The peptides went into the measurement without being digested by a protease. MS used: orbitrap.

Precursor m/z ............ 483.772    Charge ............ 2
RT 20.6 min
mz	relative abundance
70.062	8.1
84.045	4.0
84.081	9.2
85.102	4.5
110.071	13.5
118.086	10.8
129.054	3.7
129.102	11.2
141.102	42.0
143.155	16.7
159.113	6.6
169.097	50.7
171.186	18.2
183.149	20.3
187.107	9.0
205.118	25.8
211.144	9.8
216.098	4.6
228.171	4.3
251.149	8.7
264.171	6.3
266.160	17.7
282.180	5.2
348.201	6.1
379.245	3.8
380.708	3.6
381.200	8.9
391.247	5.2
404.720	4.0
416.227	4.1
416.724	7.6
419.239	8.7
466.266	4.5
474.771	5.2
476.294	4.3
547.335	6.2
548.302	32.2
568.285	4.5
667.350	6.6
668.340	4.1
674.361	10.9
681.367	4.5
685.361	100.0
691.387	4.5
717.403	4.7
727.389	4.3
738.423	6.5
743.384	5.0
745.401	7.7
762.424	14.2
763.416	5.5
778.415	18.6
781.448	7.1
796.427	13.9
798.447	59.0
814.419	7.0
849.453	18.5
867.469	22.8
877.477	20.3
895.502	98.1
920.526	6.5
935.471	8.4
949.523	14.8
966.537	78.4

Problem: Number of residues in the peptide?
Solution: The peptide is 9 residues long.

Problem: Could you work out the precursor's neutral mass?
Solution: It comes to 965.529 Da, via (m/z − 1.00728) × 2.

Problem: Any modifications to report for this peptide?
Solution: None.

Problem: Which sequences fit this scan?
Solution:
* APLHKSQSV (0.99)

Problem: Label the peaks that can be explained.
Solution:
Q-NH3 immonium	84.045
K-NH3 immonium	84.081
H immonium	110.071
y1	118.086
a2	141.102
b2	169.097
int. PL-CO	183.149
y2-H2O	187.107
y2	205.118
int. PL	211.144
int. SQ	216.098
int. LH	251.149
b3-H2O	264.171
int. HK	266.160
b3	282.180
int. PLH	348.201
int. LHK	379.245
a4	391.247
b8-H2O++	416.227
b4	419.239
int. PLHK	476.294
b5	547.335
y5	548.302
y6-H2O	667.350
y6-NH3	668.340
y6	685.361
int. PLHKSQ	691.387
b7-NH3	745.401
b7	762.424
y7	798.447
b8	849.453
y8	895.502
parent	966.537

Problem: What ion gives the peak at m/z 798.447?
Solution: The annotation at m/z 798.447 is y7, which stands for the last 7 residues (LHKSQSV), charge 1+.

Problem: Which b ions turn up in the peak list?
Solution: b2, b3, b4, b5, b7 and b8.

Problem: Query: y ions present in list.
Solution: y1, y2, y5, y6, y7 and y8.

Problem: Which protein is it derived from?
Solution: Tensin-1 (TNS1, Q9HBL0), residues 851 to 859.